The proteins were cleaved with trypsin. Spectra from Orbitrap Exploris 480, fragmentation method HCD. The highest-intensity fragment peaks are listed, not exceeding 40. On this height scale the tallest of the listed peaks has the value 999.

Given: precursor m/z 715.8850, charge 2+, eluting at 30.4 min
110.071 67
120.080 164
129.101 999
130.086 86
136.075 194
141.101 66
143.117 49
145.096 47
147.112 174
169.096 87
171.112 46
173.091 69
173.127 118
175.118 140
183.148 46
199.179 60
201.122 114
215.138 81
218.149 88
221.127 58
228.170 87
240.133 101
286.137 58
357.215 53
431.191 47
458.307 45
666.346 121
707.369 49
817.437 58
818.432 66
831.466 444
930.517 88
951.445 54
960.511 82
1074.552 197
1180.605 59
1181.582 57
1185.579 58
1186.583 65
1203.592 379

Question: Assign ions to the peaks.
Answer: F immonium 120.080; y1 175.118; b2 228.170; b3 357.215; y4 458.307; y11++ 666.346; precursor-NH3++ 707.369; y7 831.466; y8 960.511; y9 1074.552; y10-H2O 1185.579; y10-NH3 1186.583; y10 1203.592

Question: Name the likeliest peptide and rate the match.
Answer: VKENEPFEVALR
Est. probability: 99%

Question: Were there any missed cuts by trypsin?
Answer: Cleavage did not occur after K2; the total is 1.

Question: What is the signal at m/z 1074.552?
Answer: Assignment for m/z 1074.552: y9, i.e. the last 9 residues (NEPFEVALR), charge 1+.